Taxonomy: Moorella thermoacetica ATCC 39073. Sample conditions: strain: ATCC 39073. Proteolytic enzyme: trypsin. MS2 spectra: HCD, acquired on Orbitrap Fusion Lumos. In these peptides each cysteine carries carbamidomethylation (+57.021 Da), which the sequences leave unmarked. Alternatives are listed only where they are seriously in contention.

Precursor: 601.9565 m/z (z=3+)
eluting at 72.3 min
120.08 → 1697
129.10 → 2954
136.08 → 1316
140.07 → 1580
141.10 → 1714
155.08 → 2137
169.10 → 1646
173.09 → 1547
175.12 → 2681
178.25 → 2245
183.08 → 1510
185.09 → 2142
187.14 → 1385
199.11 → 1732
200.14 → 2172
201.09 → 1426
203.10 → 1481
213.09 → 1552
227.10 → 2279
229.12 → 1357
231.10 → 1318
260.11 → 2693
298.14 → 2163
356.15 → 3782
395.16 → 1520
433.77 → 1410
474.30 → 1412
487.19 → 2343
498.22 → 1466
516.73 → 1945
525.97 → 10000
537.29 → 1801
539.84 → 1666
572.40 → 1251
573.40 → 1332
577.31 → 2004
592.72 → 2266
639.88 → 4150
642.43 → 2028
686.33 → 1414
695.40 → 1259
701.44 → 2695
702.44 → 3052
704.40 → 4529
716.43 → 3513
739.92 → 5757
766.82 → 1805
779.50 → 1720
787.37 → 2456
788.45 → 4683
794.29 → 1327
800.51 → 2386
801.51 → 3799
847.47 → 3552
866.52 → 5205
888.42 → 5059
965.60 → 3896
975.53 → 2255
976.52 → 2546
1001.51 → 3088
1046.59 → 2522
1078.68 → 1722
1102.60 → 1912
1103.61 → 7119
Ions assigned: 686.33 (y_5+), 787.37 (y_6+), 888.42 (y_7+), 1001.51 (y_8+), 201.09 (b_2+), 129.10 (y_1-H2O+), 183.08 (b_2-H2O+), 173.09 (a_2+)
Leading candidate: EAETIMQITTSWHEK
Probability correct: 90%
Mods: none
Chemical formula: C78H122N20O27S
Mass error: -1.8 ppm
Bonds covered: 5 of 14
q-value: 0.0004
Order taken from the database: E1-A2, E3-Q7, S11-K15